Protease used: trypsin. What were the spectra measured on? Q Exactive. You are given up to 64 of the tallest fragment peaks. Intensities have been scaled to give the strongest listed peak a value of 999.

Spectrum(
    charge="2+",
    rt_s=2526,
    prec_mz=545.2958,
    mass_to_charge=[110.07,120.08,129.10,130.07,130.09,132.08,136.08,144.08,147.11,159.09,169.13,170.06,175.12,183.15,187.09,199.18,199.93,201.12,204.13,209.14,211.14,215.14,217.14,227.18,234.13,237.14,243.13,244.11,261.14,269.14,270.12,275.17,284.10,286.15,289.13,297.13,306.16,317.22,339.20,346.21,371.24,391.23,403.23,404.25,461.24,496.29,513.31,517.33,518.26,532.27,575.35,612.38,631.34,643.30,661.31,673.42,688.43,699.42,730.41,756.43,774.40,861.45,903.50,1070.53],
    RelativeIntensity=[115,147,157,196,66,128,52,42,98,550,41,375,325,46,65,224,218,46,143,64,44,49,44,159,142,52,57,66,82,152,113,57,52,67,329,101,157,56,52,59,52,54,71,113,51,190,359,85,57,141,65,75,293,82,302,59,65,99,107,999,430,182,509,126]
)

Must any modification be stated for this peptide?
No modification to report.

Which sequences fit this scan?
1. WFGSVPIQR 0.99

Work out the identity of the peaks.
175.12 y1 +R | 513.31 y4 +PIQ | 612.38 y5 +V | 756.43 y7 +GS | 903.50 y8 +F | 286.15 y2-NH3 | 496.29 y4-NH3 | 306.16 a2 | 339.20 internal PIQ | 120.08 imm(F) | 159.09 imm(W)

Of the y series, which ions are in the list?
y1, y4, y5, y7 and y8.